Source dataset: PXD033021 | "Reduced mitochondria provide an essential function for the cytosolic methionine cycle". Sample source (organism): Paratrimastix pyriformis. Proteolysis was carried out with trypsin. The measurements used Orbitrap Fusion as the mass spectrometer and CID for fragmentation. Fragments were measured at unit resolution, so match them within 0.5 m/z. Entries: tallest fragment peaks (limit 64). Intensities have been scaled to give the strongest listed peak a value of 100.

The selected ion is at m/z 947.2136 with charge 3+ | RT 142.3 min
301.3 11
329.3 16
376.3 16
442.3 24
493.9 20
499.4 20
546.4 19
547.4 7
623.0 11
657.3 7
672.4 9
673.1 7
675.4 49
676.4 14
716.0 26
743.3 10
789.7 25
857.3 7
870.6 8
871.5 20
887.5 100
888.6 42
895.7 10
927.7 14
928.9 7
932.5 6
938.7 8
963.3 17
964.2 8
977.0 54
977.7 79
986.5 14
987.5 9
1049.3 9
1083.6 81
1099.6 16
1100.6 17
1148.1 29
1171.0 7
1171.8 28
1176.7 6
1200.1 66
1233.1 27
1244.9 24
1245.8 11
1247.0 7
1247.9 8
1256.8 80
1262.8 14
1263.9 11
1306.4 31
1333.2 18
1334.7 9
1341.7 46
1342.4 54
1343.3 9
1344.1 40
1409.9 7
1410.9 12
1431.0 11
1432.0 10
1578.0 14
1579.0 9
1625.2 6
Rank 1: [TMT6plex]-VLGPFNELYFSVK[TMT6plex]PDEGIK[TMT6plex]
Estimated confidence: confident
Formula: C126[13C]12H214N25[15N]3O35
Protein match: H/ACA ribonucleoprotein complex subunit (PAPYR_1175, A0ABQ8USB6)
Peptide ends: one end was not made by the enzyme
Residues whose order the peaks leave open: P4-F5, N6-E7, P14-D15, G17-I18
Annotation:
y1 376.3
y3 546.4
y4 675.4
y6 887.5
y7 1244.9
y8^2 672.4
y9 1431.0
y9^2 716.0
y10 1578.0
y11^2 871.5
y12^2 927.7
y14^2 1049.3
y16^2 1171.0
y17^2 1200.1
b1 329.3
b2 442.3
b3 499.4
b7 986.5
b7^2 493.9
b8 1099.6
b9 1262.8
b10 1409.9
b13^2 977.0
b16^2 1148.1
b18^2 1233.1
y4-H2O 657.3
a1 301.3
y7^2 or b9-H2O^2 623.0
y10^2 or b12-H2O^2 789.7
y3 13C 547.4
y4 13C 676.4
y6 13C 888.6
b7 13C 987.5
y7 13C 1245.8
b9 13C 1263.9
y9 13C 1432.0
y10 13C 1579.0